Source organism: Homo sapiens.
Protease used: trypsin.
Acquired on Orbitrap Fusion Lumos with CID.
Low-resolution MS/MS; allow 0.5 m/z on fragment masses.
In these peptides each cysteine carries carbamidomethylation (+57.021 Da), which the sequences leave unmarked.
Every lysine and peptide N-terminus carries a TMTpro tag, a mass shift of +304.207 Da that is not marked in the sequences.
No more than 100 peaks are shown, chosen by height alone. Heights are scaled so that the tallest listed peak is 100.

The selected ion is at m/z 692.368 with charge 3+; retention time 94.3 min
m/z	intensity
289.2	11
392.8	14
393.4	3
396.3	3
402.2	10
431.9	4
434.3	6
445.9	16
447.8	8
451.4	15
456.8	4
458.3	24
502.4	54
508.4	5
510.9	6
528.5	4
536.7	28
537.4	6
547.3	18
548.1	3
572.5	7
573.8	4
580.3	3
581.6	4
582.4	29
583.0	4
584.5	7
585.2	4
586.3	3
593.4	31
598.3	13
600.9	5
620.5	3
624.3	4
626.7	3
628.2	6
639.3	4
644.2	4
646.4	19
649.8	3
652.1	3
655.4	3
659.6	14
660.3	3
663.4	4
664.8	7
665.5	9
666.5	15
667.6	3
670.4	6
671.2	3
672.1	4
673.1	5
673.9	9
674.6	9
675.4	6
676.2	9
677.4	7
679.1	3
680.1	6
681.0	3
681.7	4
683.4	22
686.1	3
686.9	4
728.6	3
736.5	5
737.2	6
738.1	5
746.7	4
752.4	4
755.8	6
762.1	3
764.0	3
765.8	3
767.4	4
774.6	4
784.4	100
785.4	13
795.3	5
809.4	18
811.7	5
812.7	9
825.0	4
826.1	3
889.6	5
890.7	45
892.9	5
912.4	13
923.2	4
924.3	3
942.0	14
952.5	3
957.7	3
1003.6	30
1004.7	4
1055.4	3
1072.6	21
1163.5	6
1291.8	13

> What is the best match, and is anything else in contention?
ELFPVLCQPDNPSVR
P(correct): 0.99

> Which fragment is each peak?
392.8 -> y7^2; 434.3 -> b1; 445.9 -> b5^2; 456.8 -> y8^2; 458.3 -> y4; 502.4 -> b6^2; 536.7 -> y9^2; 547.3 -> b2; 582.4 -> b7^2; 593.4 -> y10^2; 646.4 -> b8^2; 666.5 -> a3; 784.4 -> y7; 785.4 -> y7 M+1; 809.4 -> b11^2; 890.7 -> b5; 912.4 -> y8; 942.0 -> b14-H2O^2; 1003.6 -> b6; 1004.7 -> b6 M+1; 1072.6 -> y9; 1163.5 -> b7; 1291.8 -> b8

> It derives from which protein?
ATP-dependent RNA helicase DHX8 (DHX8, Q14562), residues 117 to 131.

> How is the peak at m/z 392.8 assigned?
At m/z 392.8: y7^2, corresponding to the last 7 residues (PDNPSVR), charge 2+.

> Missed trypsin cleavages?
No, none.